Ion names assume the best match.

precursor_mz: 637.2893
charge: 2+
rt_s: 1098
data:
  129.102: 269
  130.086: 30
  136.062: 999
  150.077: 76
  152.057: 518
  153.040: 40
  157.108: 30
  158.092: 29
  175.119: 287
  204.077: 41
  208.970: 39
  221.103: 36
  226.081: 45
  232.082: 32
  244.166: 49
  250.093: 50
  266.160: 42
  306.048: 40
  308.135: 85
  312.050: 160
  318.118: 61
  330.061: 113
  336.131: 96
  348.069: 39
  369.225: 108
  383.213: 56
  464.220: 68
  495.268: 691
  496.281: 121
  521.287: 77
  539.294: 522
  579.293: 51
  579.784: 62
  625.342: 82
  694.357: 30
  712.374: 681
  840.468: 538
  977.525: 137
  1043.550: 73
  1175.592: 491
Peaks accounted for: 175.119 (y1+ +R), 383.213 (y3+ +AH), 625.342 (y5+ +EI), 712.374 (y6+ +S), 840.468 (y7+ +K), 977.525 (y8+ +H), 157.108 (y1-H2O+), 158.092 (y1-NH3+), 694.357 (y6-H2O+), 336.131 (b3-H3PO4+), 464.220 (b4-H3PO4+)
Possible sequences:
1) DT[+79.9663]HKSEIAHR - 99%
Mass error: +2.2 ppm; Share of listed intensity explained: 29%; Cleavages seen: 6 of 9; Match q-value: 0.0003; Protein match: Albumin (ALB, P02769); Position in protein: 25-34; Species: Bos taurus; Stretches of unproven order: D1-T2, E6-I7, A8-H9

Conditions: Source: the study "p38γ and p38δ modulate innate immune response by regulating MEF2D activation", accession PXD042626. Organism(s): Mus musculus. The sample was digested using trypsin. Spectra from Q Exactive HF.